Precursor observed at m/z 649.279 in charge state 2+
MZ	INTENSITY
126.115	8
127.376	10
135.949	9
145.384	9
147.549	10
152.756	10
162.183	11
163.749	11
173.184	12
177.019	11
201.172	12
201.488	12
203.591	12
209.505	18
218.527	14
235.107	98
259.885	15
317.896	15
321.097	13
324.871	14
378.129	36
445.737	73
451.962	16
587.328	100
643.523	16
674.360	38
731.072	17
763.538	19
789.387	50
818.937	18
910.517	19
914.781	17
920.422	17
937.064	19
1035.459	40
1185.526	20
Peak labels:
mz,ion
587.328,y5
674.360,y6
789.387,y7
920.422,y8
1035.459,y9
378.129,b3
235.107,a2
Possible sequences: {"DFDMDSPAPFR": "high, 99%"}
Elemental formula: C57H80N14O19S
Monoisotopic mass: 1296.5445 Da
Matched intensity: 45%
Cleavages seen: 5 of 10
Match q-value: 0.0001
Measured neutral mass: 1296.543 Da
Order not shown by the fragments: D1-F2, P7-R11

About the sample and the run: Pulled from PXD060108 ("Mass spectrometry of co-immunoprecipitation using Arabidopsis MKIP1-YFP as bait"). Sample organism: Arabidopsis thaliana. Recorded for this sample: strain: Col-0; extract: anti-YFP co-immunoprecipitate. The digestion used trypsin. The mass spectrometer used for acquisition was Q Exactive. These are deconvoluted peaks, so an ion of higher charge, the precursor included, can appear at its 1+ m/z.